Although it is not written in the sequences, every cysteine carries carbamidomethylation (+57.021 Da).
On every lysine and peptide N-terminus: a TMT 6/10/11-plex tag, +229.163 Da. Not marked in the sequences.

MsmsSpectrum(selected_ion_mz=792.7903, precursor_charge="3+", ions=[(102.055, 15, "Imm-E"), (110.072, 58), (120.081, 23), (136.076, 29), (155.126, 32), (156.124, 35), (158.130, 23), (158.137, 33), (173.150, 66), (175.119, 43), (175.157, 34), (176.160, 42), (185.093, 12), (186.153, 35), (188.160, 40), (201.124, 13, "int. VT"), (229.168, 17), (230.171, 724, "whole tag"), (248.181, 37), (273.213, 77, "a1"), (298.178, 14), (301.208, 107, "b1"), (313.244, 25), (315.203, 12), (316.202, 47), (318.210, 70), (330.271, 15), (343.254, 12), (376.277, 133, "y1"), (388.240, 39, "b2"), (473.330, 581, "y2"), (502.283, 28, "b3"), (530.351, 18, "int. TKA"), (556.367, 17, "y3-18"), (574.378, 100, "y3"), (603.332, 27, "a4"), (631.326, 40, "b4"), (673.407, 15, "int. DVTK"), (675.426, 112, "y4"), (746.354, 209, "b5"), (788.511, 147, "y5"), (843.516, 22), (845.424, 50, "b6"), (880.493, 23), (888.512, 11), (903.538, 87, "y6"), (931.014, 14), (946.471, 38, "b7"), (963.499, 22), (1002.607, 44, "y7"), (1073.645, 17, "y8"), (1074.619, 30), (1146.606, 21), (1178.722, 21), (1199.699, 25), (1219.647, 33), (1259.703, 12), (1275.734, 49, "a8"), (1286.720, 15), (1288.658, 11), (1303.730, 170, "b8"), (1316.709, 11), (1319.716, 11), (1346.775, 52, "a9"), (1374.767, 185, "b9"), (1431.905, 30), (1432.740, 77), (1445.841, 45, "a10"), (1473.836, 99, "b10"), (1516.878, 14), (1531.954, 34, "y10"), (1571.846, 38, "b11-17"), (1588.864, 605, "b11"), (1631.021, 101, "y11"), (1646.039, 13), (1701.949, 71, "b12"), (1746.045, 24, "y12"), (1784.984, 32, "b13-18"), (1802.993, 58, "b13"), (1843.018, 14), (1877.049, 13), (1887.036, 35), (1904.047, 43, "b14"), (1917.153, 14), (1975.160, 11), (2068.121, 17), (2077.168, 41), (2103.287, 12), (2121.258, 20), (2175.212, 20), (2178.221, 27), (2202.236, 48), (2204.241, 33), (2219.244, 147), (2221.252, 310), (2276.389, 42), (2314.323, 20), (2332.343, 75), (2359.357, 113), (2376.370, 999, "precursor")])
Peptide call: ASNEDVTKAVDITTPK, probability 0.99
Theoretical neutral mass: 2375.3516 Da
Mass error: -1.1 ppm
Cleavages seen: 15 of 15
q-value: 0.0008
Residues the ladder does not order: none

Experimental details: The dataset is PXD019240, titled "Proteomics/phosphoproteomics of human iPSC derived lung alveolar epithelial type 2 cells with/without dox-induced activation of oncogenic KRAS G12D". Source species: Homo sapiens. Enzyme used for proteolysis: trypsin. Measurements were performed with Q Exactive HF-X as the instrument. Charge deconvolution was applied to those fragments whose charge was readable.